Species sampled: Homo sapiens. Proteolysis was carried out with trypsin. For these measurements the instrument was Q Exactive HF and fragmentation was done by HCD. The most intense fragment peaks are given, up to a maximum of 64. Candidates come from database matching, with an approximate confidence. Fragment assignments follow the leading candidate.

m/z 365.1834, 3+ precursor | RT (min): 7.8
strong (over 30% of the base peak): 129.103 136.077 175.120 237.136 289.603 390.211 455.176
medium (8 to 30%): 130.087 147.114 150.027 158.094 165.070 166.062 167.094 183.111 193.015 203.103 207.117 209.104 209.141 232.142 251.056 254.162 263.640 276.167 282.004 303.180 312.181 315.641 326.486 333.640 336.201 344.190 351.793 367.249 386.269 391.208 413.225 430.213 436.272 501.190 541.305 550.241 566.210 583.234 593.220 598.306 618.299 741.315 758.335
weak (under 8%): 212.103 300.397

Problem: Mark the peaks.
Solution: {"y1 +R": 175.120, "y2 +H": 312.181, "y3 +T": 413.225, "y3++": 207.117, "y5 +GQ": 598.306, "y6 +C[+57.0215]": 758.335, "b2 +VH": 237.136, "b3 +V": 336.201, "y1-NH3": 158.094, "y6-NH3": 741.315, "a2": 209.141}

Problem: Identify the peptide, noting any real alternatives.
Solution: VHVC[+57.0215]GQTHR (high)

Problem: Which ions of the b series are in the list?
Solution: b2 and b3.